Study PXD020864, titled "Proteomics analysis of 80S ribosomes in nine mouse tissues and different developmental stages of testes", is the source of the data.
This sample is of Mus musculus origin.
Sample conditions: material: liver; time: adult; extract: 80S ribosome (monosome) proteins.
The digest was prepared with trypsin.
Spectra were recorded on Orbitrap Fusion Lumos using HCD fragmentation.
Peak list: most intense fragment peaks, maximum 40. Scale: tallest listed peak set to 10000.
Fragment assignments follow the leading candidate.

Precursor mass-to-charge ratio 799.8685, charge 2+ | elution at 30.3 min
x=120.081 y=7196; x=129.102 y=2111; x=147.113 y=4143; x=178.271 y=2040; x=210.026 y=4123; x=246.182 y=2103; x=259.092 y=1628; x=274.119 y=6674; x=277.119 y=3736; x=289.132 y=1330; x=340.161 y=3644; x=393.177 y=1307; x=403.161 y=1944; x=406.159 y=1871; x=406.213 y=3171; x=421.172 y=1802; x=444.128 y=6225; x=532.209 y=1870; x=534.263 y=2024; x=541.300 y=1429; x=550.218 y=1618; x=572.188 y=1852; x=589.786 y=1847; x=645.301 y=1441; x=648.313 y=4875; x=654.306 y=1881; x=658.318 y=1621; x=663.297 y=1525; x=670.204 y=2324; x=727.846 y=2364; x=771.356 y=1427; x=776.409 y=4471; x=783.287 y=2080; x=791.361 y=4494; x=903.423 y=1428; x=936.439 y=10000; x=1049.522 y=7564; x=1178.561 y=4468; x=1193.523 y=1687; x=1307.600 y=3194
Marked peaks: 147.113: y1; 246.182: y2; 406.213: y3; 534.263: y4; 648.313: y5; 776.409: y6; 936.439: y7; 1049.522: y8; 1178.561: y9; 589.786: y9²⁺; 1307.600: y10; 654.306: y10²⁺; 727.846: y11²⁺; 771.356: y12²⁺; 421.172: b4; 550.218: b5; 663.297: b6; 1193.523: b10; 129.102: y1-H2O; 645.301: y10-H2O²⁺; 274.119: b3-H2O; 403.161: b4-H2O; 532.209: b5-H2O; 393.177: a4; 791.361: parent-NH3²⁺; 259.092: int(EE); 277.119: int(FE); 289.132: int(C(cam)K); 406.159: int(FEE); 120.081: imm F
Best candidate: GSFEELC(cam)KNQC(cam)VK (prob. 0.99)
PTMs: carbamidomethylation on C7 and carbamidomethylation on C11
Calculated mass: 1597.7229 Da
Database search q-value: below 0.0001
Protein: Long-chain-fatty-acid--CoA ligase 5 (Acsl5, Q8JZR0)
Precursor neutral mass: 1597.722 Da
Stretches of unproven order: none